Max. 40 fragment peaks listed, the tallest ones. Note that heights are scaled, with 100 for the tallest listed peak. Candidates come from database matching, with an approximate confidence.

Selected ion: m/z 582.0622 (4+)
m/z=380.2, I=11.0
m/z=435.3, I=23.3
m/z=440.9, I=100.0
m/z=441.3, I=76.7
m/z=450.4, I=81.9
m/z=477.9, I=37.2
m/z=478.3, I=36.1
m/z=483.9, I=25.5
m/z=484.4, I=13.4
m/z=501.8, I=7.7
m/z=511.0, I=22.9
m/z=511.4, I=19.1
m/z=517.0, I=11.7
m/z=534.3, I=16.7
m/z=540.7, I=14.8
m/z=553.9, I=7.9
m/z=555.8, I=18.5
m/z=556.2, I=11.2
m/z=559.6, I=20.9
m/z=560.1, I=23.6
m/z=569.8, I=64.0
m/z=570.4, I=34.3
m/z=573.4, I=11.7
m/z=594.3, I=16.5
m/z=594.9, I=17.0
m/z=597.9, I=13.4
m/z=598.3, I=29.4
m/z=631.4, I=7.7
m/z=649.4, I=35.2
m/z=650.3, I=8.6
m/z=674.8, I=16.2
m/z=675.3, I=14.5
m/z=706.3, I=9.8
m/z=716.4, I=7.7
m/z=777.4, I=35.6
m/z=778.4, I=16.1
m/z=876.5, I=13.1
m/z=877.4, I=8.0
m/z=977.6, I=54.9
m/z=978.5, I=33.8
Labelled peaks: y3+ +FIR = 435.3 | y4+ +V = 534.3 | y5+ +D = 649.4 | y6+ +Q = 777.4 | y7+ +V = 876.5 | y8+ +T = 977.6 | y10++ +PI = 594.3 | y14+++ = 540.7 | b5+ = 706.3 | b9++ = 569.8 | b11++ +PI = 674.8 | b11+++ = 450.4 | b15+++ = 598.3 | y5-H2O+ = 631.4 | b4-H2O+ = 573.4 | b12-H2O++ = 716.4 | y5+ isotope = 650.3 | y6+ isotope = 778.4 | y7+ isotope = 877.4 | y8+ isotope = 978.5
Likeliest peptide: [TMTpro]-GASADHSAHPITVQDVFIR 90%
Mods: a TMTpro tag on the N-terminus
Precursor mass error: -0.0 ppm
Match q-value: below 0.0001
Protein: Putative secreted protein (KY5_0172, A0A291Q0G6)
Protein's organism: Streptomyces formicae
Neutral mass: 2324.220 Da
Order not fixed by the main ion series: G1-D5, H6-H9, P10-I11, F17-R19

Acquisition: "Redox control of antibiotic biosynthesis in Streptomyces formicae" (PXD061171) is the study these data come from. Sample origin: Streptomyces formicae. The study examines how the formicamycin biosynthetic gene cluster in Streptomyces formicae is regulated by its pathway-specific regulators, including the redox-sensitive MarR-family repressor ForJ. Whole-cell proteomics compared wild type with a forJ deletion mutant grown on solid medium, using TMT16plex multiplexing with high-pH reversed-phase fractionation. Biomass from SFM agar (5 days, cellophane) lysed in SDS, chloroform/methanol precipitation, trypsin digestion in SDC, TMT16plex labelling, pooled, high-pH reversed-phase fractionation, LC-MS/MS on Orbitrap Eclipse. Sample conditions: material: whole-cell biomass; medium: SFM agar; time: 5 days growth. The proteins were cleaved with trypsin. MS2 spectra: CID, acquired on Orbitrap Eclipse. Fragment m/z values are accurate only to about 0.5.